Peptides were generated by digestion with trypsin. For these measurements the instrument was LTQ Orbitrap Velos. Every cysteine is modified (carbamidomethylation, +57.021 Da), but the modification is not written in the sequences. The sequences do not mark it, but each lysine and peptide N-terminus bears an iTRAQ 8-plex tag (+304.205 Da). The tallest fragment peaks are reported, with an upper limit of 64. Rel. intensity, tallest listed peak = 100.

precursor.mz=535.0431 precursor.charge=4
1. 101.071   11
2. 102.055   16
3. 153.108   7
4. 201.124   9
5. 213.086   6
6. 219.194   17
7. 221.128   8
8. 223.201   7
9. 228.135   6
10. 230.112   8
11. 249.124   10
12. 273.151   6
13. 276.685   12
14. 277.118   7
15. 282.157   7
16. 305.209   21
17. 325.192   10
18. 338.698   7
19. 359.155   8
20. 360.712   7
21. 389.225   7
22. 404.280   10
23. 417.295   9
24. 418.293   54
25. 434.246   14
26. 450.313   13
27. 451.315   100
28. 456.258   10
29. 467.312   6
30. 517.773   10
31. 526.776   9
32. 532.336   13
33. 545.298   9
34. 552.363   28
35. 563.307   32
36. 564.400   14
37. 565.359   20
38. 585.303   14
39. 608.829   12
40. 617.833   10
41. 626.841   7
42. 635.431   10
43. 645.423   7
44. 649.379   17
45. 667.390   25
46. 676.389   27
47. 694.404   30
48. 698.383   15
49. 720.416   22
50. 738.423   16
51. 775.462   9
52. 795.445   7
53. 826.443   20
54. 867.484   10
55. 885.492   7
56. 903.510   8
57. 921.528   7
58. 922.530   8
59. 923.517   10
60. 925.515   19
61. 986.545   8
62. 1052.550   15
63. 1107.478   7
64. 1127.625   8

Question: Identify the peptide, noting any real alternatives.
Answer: {"IFETQEVTFADTK": 0.99}

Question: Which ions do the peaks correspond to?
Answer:
* 451.315 = y1
* 418.293 = b1
* 694.404 = b3
* 552.363 = y2
* 676.389 = b3-H2O
* 667.390 = y3
* 720.416 = y4-H2O
* 305.209 = cleaved tag
* 565.359 = b2
* 649.379 = y3-H2O
* 102.055 = immonium E
* 738.423 = y4
* 1052.550 = b6
* 434.246 = y5-H2O 2+
* 276.685 = y2 2+
* 101.071 = immonium Q
* 867.484 = y5-H2O
* 249.124 = internal TF
* 923.517 = b5
* 325.192 = y3-H2O 2+
* 201.124 = internal VT
* 359.155 = internal ETQ
* 221.128 = internal TF-CO
* 230.112 = internal TQ
* 986.545 = y6
* 277.118 = internal FE
* 885.492 = y5
* 360.712 = y4-H2O 2+
* 795.445 = b4

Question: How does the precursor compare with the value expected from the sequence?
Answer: Calculated m/z 535.0464 implies an error of -6.1 ppm.

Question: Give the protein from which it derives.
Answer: Ketol-acid reductoisomerase, chloroplastic (PHATRDRAFT_30967, B7GDA6), residues 45 to 57; number of other genes with the same peptide: 1.